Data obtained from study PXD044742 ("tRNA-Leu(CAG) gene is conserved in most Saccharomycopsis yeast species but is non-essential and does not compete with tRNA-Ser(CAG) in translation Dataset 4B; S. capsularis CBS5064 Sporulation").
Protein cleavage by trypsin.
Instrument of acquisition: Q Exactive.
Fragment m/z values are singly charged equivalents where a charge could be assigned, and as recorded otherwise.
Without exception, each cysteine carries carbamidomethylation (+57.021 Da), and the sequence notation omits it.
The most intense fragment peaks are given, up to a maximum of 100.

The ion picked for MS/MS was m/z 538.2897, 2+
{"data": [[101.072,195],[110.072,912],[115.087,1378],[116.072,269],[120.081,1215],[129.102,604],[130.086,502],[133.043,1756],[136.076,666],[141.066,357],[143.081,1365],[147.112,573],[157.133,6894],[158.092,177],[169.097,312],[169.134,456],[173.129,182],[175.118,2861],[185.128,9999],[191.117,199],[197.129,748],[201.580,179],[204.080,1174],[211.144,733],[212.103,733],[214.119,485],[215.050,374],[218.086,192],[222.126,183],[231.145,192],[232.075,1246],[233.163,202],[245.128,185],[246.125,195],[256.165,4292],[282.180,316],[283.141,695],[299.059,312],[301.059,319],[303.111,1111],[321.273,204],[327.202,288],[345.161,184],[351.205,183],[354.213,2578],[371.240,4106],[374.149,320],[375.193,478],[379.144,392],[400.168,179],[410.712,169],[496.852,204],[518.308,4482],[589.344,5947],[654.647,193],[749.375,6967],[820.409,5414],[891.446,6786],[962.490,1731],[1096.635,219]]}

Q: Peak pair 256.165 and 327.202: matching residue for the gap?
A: The gap comes to 71.037. The residue that fits is alanine (A), residue mass 71.037.

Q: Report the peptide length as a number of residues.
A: Residue count: 10.

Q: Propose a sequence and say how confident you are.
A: LAAACAFPVR 0.99

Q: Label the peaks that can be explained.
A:
115.087 internal AA-CO
120.081 imm F
133.043 imm C(cam)
143.081 internal AA
157.133 a(2)
158.092 y(1)-NH3
169.134 internal PV-CO
175.118 y(1)
185.128 b(2)
197.129 internal PV
204.080 internal AC-CO
214.119 internal AAA
232.075 internal AC
245.128 internal FP
256.165 b(3)
303.111 internal AAC
327.202 b(4)
354.213 y(3)-NH3
371.240 y(3)
374.149 internal AAAC
375.193 y(6)²⁺
379.144 internal CAF
410.712 y(7)²⁺
518.308 y(4)
589.344 y(5)
749.375 y(6)
820.409 y(7)
891.446 y(8)
962.490 y(9)

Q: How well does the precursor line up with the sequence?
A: Since the calculated m/z is 538.2895, the error works out to +0.4 ppm.